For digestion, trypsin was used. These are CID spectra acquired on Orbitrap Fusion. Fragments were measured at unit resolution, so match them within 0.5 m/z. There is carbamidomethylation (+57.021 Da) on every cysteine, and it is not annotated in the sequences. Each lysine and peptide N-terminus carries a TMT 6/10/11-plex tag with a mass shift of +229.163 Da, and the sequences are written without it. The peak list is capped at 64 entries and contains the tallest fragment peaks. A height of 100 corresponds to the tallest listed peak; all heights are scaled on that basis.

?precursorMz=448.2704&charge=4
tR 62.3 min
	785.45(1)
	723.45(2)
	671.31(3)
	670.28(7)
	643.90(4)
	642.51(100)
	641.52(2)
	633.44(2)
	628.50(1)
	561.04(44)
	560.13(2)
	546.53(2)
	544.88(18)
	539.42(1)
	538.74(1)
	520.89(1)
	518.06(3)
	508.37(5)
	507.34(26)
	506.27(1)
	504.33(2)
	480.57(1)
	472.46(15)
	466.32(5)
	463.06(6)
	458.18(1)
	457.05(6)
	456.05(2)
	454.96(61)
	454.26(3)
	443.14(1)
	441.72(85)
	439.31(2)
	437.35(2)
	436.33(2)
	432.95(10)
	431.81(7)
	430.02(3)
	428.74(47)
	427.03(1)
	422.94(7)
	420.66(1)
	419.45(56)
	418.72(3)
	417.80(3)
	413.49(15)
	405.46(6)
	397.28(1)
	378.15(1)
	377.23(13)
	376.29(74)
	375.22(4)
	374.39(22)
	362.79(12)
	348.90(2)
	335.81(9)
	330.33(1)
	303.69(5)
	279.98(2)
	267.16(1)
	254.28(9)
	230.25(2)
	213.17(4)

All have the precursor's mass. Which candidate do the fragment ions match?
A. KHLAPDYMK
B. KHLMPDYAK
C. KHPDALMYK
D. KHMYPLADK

A

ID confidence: high
Assignments: 254.28 = y2++ | 335.81 = y3++ | 362.79 = b2++ | 374.39 = b6+++ | 376.29 = y1+ | 377.23 = y1+ iso1 | 419.45 = b3++ | 428.74 = b7+++ | 432.95 = y5-H2O++ | 441.72 = y5++ | 454.96 = b4++ | 472.46 = b8+++ | 507.34 = y2+ | 508.37 = y2+ iso1 | 561.04 = b6++ | 642.51 = b7++ | 670.28 = y3+ | 671.31 = y3+ iso1